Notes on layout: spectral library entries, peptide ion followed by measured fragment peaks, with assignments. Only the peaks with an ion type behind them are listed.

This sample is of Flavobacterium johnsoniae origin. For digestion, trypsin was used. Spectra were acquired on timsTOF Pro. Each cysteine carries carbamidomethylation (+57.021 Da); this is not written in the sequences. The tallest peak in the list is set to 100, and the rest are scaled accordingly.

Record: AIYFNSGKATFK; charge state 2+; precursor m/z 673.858
[283.143, 5%] int. YF-CO;[294.184, 2%] y2;[311.141, 3%] int. YF;[466.266, 5%] y4
[500.264, 2%] y9(2+);[594.361, 5%] y5;[629.331, 7%] y11-H2O(2+);[633.374, 6%] y6-H2O
[651.385, 16%] y6;[665.342, 4%] parent-NH3(2+);[720.401, 3%] y7-H2O;[738.410, 19%] y7
[834.457, 3%] y8-H2O;[835.434, 6%] y8-NH3;[852.457, 36%] y8;[982.492, 9%] y9-NH3
[999.529, 31%] y9;[1035.518, 3%] b10-H2O;[1162.592, 70%] y10;[1346.714, 100%] parent
Confidence: firm, 99%

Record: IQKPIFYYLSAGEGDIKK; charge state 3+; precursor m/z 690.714
[242.149, 23%] b2;[358.212, 14%] int. PIF;[445.765, 13%] b7(2+);[618.344, 15%] b10-H2O(2+)
[653.861, 16%] b11-H2O(2+);[727.453, 21%] b6;[746.405, 93%] y7;[817.436, 54%] y8
[841.934, 18%] b15(2+);[890.508, 14%] b7;[904.473, 97%] y9;[914.997, 44%] y16(2+)
[979.035, 19%] y17(2+);[1017.564, 73%] y10;[1053.575, 60%] b8;[1700.900, 100%] y15
Confidence: firm, 99%

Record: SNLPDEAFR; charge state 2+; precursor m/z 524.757
[348.157, 2%] int. EAF;[367.676, 6%] y6(2+);[393.224, 2%] y3;[413.165, 3%] int. PDEA
[424.224, 3%] y7(2+);[522.268, 17%] y4;[637.291, 18%] y5;[734.345, 100%] y6
[847.426, 7%] y7
Confidence: firm, 99%

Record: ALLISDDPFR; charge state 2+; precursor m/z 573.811
[298.211, 13%] b3;[383.299, 12%] a4;[411.294, 10%] b4;[419.238, 51%] y3
[480.317, 11%] b5-H2O;[564.800, 16%] parent-H2O(2+);[649.297, 18%] y5;[728.371, 6%] b7
[736.325, 97%] y6;[849.410, 100%] y7;[962.503, 21%] y8
Confidence: firm, 99%